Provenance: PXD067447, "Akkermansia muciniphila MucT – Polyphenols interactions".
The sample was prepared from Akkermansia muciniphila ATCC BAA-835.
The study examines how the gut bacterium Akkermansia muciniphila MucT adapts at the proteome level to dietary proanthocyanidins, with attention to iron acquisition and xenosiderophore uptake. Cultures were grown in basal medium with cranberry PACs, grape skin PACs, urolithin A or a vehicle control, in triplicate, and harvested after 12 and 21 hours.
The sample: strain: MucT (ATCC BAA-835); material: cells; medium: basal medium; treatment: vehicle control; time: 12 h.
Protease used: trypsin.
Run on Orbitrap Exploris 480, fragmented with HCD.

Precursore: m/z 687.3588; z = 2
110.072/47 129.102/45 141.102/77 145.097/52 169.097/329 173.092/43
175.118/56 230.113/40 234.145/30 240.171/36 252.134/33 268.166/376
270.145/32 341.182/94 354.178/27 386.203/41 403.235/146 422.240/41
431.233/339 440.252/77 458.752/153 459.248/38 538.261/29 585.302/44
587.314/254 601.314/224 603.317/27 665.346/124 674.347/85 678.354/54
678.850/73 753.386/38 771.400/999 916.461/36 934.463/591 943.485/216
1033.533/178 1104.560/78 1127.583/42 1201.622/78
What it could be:
1. TQLDRLTDQQR (confidence 0.90)
Formula: C55H96N20O21; From protein: Chromosome partition protein Smc (Amuc_0706, B2UQ08); Taxon: Akkermansia muciniphila; Neutral mass: 1372.703 Da
Peak annotations: y3+ (431.233), b8+ (943.485), y7++ (458.752), precursor-NH3++ (678.850), y1+ (175.118), precursor-H2O++ (678.354), y9-NH3+ (1127.583), b2+ (230.113)